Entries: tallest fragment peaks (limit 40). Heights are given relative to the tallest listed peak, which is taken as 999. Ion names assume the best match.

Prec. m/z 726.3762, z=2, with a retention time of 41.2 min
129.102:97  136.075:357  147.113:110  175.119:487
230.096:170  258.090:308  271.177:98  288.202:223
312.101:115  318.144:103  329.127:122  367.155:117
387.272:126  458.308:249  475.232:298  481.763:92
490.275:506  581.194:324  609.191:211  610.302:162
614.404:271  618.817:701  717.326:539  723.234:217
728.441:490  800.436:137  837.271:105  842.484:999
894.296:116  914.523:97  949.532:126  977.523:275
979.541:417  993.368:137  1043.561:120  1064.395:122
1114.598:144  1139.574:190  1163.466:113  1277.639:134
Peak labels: 147.113 is y1 +K; 475.232 is y4 +PC[+57.0215]A; 977.523 is b9; 129.102 is y1-18; 1277.639 is y12-18
Peptide call: RVPATFFGTPC[+57.0215]AK (60%) or other (40%)
Observed mass: 1450.738 Da

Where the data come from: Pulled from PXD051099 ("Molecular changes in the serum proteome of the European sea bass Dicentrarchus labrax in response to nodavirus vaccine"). In terms of species, the sample is from Dicentrarchus labrax. The sample: material: blood serum. The peptides result from digestion with trypsin. These spectra were measured on Orbitrap Exploris 480.